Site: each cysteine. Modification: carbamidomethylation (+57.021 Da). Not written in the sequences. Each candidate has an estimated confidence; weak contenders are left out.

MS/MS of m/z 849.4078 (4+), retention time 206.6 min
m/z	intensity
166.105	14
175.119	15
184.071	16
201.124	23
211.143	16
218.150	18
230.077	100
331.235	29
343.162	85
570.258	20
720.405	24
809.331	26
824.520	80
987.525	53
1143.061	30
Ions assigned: 218.150 [y2+ +AK] | 331.235 [y3+ +L] | 824.520 [y8+] | 720.405 [y13++] | 230.077 [b2+ +ND] | 343.162 [b3+ +L] | 201.124 [y2-NH3+] | 211.143 [internal PI]
Matches: {"NDLNYAENFLHMMFNTPCETKPISPVLAK": "60%"}
Observed mass: 3393.602 Da

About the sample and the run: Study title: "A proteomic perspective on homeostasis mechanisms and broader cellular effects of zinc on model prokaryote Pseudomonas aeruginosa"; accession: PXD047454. The sample under study is from Pseudomonas aeruginosa PAO1. The sample: material: cells; medium: M9 minimal medium; time: 16 h (mid-log phase). Enzyme used for proteolysis: trypsin. Which instrument? Q Exactive.